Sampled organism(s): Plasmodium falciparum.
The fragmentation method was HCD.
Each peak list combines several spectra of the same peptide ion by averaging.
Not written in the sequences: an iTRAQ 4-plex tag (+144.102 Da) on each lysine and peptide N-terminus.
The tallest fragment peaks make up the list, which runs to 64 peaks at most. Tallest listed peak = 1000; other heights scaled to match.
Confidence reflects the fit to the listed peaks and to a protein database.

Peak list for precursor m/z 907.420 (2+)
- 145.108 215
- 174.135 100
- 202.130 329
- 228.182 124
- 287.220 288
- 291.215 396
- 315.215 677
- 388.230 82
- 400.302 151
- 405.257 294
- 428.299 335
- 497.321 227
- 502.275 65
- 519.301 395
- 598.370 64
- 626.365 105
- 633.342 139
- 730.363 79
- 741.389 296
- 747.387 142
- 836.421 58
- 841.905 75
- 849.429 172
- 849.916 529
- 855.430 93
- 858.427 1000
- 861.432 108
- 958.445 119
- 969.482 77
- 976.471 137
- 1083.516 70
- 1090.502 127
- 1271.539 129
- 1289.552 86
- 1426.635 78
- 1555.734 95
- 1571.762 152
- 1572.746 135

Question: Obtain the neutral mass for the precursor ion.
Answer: Computed: 1812.825 Da. Method: (m/z − 1.00728) × 2.

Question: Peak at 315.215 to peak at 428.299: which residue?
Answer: Spacing 113.084 -> leucine or isoleucine (L/I), residue mass 113.084.

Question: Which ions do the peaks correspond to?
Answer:
- y1 +K, 291.215
- y2 +N, 405.257
- y3 +N, 519.301
- y4 +N, 633.342
- y5 +N, 747.387
- y6 +N, 861.432
- y8 +DN, 1090.502
- b1 +G, 202.130
- b2 +L, 315.215
- b3 +I, 428.299
- y2-NH3, 388.230
- y3-NH3, 502.275
- y5-NH3, 730.363
- y7-NH3, 958.445
- b4-H3PO4, 497.321
- b5-H3PO4, 626.365
- b6-H3PO4, 741.389
- b7-H3PO4, 855.430
- b8-H3PO4, 969.482
- b9-H3PO4, 1083.516
- a1, 174.135
- a2, 287.220
- a3, 400.302
- prec-H3PO4++, 858.427
- tag ion, 145.108

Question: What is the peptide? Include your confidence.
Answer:
#1 GLIS[+79.9663]EDNNNNNNK, near certain

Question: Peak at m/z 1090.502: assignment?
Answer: m/z 1090.502 is labelled y8, which refers to the last 8 residues (DNNNNNNK), charge 1+.